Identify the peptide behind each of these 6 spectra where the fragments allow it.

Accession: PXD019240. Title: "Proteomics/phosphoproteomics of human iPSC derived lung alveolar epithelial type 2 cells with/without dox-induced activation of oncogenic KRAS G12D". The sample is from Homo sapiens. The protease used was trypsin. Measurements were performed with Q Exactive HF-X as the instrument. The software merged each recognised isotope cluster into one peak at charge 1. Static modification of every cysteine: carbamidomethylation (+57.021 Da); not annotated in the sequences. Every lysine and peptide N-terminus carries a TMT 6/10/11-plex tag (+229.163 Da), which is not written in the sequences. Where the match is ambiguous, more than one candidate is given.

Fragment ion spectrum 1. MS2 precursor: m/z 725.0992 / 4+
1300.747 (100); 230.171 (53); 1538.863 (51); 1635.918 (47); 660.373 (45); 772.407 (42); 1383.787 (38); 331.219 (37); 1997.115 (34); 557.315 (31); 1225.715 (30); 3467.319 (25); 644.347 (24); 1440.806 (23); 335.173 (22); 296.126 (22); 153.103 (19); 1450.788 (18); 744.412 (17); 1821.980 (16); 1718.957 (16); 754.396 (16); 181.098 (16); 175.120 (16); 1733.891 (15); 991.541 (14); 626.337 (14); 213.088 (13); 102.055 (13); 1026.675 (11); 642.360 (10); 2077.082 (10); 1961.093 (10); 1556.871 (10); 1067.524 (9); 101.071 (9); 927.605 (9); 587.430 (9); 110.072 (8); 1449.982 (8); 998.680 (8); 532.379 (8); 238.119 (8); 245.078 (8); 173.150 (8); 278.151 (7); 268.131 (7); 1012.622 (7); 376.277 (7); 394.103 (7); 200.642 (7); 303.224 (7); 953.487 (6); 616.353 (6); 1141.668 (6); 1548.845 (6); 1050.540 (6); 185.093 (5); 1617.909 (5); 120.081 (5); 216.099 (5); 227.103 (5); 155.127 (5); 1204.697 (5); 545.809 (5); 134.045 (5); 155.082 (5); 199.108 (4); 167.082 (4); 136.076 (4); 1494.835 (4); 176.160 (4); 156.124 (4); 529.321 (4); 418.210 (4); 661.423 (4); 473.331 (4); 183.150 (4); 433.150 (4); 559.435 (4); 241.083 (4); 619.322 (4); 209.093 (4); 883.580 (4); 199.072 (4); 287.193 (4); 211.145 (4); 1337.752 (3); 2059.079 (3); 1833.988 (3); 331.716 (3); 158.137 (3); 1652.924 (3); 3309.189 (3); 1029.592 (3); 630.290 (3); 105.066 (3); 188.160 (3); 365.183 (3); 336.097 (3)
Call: TPESQPDT[Phospho]PPGT[Phospho]PLVSQDEKR (99%)
Intensity explained: 42%
Bond coverage: 10 of 20
From protein: Bifunctional polynucleotide phosphatase/kinase (PNKP, Q96T60)
Annotation: {"y9": 1300.747, "intact tag": 230.171, "b5": 772.407, "y10-98": 1383.787, "b1": 331.219, "b3": 557.315, "b4": 644.347, "y11-98": 1440.806, "a5": 744.412, "b5-18": 754.396, "y1": 175.120, "y6": 991.541, "b4-18": 626.337, "immonium E": 102.055, "y9-17^2+": 642.360, "b8-98": 1067.524, "immonium Q": 101.071, "y2": 532.379, "internal PDT[Phospho]": 394.103, "a1": 303.224, "a4": 616.353, "y7^2+": 545.809, "a3": 529.321, "y3": 661.423, "internal T[Phospho]PPG": 433.150, "internal PGT[Phospho]": 336.097}

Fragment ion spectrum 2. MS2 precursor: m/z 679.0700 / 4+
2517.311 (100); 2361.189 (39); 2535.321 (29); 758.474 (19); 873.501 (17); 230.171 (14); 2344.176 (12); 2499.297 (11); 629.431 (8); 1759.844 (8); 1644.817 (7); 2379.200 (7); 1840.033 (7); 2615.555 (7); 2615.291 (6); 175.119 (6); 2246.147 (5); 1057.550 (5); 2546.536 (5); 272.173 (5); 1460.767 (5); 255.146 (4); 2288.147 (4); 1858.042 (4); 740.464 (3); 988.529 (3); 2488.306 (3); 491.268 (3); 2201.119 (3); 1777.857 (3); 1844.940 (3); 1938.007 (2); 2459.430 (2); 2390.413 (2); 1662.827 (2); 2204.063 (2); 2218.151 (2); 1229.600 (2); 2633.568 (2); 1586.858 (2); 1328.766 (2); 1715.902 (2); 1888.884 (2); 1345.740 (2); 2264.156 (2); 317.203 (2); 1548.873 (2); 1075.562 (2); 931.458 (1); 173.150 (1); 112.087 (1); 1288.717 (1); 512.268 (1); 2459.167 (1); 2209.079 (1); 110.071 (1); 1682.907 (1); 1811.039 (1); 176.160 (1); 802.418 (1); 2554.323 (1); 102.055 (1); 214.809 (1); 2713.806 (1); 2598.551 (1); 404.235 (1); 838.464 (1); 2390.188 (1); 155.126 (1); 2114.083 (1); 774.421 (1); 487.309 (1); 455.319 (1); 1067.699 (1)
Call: SSSIS[Phospho]EEKGDS[Phospho]DDEKPR (95%)
Intensity explained: 27%
Bond coverage: 9 of 16
From protein: Apoptotic chromatin condensation inducer in the nucleus (ACIN1, Q9UKV3)
Annotation: {"y4": 758.474, "y5": 873.501, "intact tag": 230.171, "y3": 629.431, "y1": 175.119, "y7-98": 1057.550, "y2": 272.173, "b10-98": 1460.767, "y2-17": 255.146, "y4-18": 740.464, "y6": 988.529, "b3": 491.268, "y12-98": 1844.940, "y9-98": 1229.600, "y10-98": 1586.858, "y11-98": 1715.902, "b9-98": 1345.740, "b1": 317.203, "b7-98": 931.458, "immonium R-17": 112.087, "b8-98": 1288.717, "b6-98": 802.418, "immonium E": 102.055, "b2": 404.235}

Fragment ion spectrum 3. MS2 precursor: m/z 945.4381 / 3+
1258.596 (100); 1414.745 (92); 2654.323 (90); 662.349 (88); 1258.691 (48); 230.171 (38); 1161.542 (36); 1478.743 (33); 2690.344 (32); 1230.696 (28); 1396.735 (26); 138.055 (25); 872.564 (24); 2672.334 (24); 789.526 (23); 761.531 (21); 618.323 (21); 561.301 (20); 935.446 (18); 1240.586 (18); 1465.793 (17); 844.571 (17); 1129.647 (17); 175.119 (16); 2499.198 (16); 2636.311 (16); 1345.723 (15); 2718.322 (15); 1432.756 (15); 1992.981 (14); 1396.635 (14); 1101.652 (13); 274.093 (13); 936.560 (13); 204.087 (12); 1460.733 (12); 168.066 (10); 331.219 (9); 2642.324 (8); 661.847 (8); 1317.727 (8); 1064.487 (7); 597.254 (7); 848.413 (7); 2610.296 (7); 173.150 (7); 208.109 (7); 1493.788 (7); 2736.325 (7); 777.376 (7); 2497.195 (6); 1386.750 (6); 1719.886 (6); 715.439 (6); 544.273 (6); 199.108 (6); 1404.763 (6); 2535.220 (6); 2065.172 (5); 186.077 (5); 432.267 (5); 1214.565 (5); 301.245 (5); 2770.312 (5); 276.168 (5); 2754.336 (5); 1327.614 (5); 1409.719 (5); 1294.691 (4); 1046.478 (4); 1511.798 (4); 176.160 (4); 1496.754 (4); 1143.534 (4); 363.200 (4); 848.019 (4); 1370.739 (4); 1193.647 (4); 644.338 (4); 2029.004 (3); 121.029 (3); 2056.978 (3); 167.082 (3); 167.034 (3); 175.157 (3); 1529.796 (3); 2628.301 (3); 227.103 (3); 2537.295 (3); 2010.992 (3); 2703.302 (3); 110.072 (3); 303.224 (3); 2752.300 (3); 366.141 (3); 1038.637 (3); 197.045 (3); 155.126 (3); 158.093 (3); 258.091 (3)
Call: TTKM[Oxidation]PCESS[Phospho]PPESADTPTSTR (99%)
Intensity explained: 46%
Bond coverage: 18 of 20
From protein: Proliferation marker protein Ki-67 (MKI67, P46013)
Annotation: {"y12": 1258.596, "y6": 662.349, "b7-64": 1258.691, "intact tag": 230.171, "y11": 1161.542, "b9-98": 1478.743, "b4-64": 872.564, "b3": 789.526, "a3": 761.531, "y5": 561.301, "y9": 935.446, "y12-18": 1240.586, "b6-64": 1129.647, "y1": 175.119, "b8-64": 1345.723, "b4": 936.560, "b1": 331.219, "b7^2+": 661.847, "y10": 1064.487, "internal PPESAD": 597.254, "y8": 848.413, "y7": 777.376, "y5-17": 544.273, "b2": 432.267, "y2": 276.168, "y13-98": 1327.614, "b8": 1409.719, "y10-18": 1046.478, "y11-18": 1143.534, "y3": 363.200, "b6": 1193.647, "y6-18": 644.338, "a1": 303.224, "y1-17": 158.093}

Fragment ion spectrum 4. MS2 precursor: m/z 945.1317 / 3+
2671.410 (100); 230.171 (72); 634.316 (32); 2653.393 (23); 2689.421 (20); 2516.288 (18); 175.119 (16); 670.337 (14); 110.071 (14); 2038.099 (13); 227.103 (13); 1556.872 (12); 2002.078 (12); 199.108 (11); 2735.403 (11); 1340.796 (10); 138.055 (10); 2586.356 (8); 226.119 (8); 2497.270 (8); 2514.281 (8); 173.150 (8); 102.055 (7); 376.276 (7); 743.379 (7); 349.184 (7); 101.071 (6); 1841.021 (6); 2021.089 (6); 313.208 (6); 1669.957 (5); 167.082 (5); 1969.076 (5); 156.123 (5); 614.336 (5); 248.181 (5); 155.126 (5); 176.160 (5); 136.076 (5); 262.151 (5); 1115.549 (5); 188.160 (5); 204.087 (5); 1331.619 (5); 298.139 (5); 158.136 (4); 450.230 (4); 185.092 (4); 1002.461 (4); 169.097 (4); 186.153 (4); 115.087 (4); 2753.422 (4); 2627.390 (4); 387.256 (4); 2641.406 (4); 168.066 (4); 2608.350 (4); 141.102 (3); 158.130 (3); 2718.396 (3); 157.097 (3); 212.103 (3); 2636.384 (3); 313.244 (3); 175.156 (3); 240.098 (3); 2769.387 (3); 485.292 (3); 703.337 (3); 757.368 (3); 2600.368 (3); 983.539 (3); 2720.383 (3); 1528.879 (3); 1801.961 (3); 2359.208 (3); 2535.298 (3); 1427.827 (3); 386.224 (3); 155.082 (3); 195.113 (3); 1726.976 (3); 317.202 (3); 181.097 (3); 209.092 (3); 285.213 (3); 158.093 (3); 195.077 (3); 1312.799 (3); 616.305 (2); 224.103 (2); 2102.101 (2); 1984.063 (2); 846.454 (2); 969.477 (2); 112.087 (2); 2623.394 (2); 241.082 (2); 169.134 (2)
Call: M[Oxidation]QNDSILKSELGNQS[Phospho]PSTSSR (90%)
Intensity explained: 35%
Bond coverage: 5 of 20
From protein: Torsin-1A-interacting protein 1 (TOR1AIP1, Q5JTV8)
Annotation: {"intact tag": 230.171, "y6": 634.316, "y1": 175.119, "b4-64": 670.337, "b10-64": 1556.872, "y17-98": 2002.078, "b8-64": 1340.796, "immonium E": 102.055, "y3": 349.184, "immonium Q": 101.071, "b13-64": 1841.021, "b11-64": 1669.957, "b14-64": 1969.076, "y2": 262.151, "y11-98": 1115.549, "y13-98": 1331.619, "y4": 450.230, "y10-98": 1002.461, "y7-98": 703.337, "b5-64": 757.368, "b7-64": 983.539, "y15-98": 1801.961, "y20-98": 2359.208, "b9-64": 1427.827, "b12-64": 1726.976, "y1-17": 158.093, "y6-18": 616.305, "b15-98": 2102.101, "immonium R-17": 112.087}

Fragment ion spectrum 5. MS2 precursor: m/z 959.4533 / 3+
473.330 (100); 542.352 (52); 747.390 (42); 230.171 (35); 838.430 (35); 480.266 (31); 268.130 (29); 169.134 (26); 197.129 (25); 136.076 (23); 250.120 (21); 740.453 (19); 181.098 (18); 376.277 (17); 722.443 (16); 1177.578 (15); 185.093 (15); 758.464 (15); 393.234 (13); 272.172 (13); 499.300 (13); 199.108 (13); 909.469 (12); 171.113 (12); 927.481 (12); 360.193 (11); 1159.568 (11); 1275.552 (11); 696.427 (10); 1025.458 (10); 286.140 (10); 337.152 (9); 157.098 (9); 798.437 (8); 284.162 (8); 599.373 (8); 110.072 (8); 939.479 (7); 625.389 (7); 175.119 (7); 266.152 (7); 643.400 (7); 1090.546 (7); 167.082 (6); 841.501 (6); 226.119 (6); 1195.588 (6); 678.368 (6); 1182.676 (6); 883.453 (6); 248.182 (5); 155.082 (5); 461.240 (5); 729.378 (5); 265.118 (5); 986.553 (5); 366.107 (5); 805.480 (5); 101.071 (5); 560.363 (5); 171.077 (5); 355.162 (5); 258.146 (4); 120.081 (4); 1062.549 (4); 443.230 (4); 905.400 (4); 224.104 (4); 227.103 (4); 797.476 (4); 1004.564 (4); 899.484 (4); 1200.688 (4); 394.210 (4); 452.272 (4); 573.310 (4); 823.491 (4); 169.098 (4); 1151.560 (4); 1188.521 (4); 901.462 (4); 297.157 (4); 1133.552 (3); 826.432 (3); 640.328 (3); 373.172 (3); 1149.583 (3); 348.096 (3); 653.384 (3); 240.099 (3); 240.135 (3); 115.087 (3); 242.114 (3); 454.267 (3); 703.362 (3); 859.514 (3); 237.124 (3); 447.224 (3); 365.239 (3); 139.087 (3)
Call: YSPTS[Phospho]PTYSPTSPVYTPTS[Phospho]PK (90%)
Intensity explained: 65%
Bond coverage: 8 of 20
From protein: DNA-directed RNA polymerase II subunit RPB1 (POLR2A, P24928)
Annotation: {"y2": 473.330, "y3-98": 542.352, "b5-98": 747.390, "intact tag": 230.171, "y5": 838.430, "b2": 480.266, "internal SPT-18": 268.130, "internal PV-28": 169.134, "internal PV": 197.129, "immonium Y": 136.076, "y5-98": 740.453, "internal PT-18": 181.098, "y1": 376.277, "internal SP": 185.093, "b1": 393.234, "internal PT": 199.108, "internal PT-28": 171.113, "internal PVY": 360.193, "b9-18": 1275.552, "b7-18": 1025.458, "internal SPT": 286.140, "internal SP-28": 157.098, "internal SPV": 284.162, "y6": 939.479, "internal SPV-18": 266.152, "y4-98": 643.400, "internal SP-18": 167.082, "y6-98": 841.501, "b9-98": 1195.588, "b4": 678.368, "y6-18^2+": 461.240, "internal TY": 265.118, "internal PTS[Phospho]": 366.107, "y7-98": 1004.564, "y9-98": 1200.688, "a2": 452.272, "b8-18": 1188.521, "y3": 640.328, "internal SPTS": 373.172, "internal PTS[Phospho]-18": 348.096, "internal TY-28": 237.124, "internal SPVY": 447.224, "a1": 365.239}

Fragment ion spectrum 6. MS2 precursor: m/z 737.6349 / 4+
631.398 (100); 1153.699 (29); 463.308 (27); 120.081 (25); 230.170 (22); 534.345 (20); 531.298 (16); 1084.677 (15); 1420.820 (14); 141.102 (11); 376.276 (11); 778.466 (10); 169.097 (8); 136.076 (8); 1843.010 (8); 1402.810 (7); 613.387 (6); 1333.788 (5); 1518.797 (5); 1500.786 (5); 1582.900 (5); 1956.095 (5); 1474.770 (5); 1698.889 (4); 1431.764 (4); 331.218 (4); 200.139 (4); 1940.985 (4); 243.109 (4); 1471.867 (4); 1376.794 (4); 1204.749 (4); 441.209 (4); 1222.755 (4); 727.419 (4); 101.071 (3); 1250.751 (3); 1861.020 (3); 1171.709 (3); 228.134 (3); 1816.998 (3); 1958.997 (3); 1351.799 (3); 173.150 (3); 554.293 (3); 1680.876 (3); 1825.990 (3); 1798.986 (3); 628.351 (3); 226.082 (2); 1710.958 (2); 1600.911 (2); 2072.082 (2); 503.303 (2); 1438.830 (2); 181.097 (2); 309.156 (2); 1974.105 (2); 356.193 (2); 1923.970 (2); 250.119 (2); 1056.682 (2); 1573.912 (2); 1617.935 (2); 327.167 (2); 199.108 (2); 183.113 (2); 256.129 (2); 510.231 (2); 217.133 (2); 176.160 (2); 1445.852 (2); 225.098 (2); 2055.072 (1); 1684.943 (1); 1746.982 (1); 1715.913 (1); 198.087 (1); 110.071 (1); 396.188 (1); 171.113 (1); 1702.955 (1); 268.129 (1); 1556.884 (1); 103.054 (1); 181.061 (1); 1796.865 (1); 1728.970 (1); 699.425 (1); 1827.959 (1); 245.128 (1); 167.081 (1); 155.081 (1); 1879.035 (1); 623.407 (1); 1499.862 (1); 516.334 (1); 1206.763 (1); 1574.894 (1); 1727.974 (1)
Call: TAEPVKS[Phospho]PTS[Phospho]PTQNLFPASK (50%); or TAEPVKSPT[Phospho]S[Phospho]PTQNLFPASK (20%); or TAEPVKS[Phospho]PTSPT[Phospho]QNLFPASK (10%); or TAEPVKSPTS[Phospho]PT[Phospho]QNLFPASK (5%)
The doubt is over which residue is modified.
From protein: Transcription factor SOX-6 (SOX6, P35712)
Annotation (first sequence): {"y4": 631.398, "b7-98": 1153.699, "y2": 463.308, "immonium F": 120.081, "intact tag": 230.170, "y3": 534.345, "b3": 531.298, "b6": 1084.677, "internal PA-28": 141.102, "y1": 376.276, "y5": 778.466, "internal PA": 169.097, "y4-18": 613.387, "b10-98": 1518.797, "b9-18": 1431.764, "b1": 331.218, "internal NL-28": 200.139, "internal QN": 243.109, "internal PTQN": 441.209, "b5": 727.419, "immonium Q": 101.071, "b8-98": 1250.751, "internal NL": 228.134, "b14-98": 1958.997, "b9-98": 1351.799, "internal PTQNL": 554.293, "b4": 628.351, "b15-98": 2072.082, "y7^2+": 503.303, "internal PT-18": 181.097, "internal PTQ-18": 309.156, "internal QNL": 356.193, "a6": 1056.682, "internal PTQ": 327.167, "internal PT": 199.108, "internal PAS": 256.129, "internal FP-28": 217.133, "internal PT-28": 171.113, "b12-18": 1796.865, "a5": 699.425, "internal FP": 245.128, "y3-18": 516.334}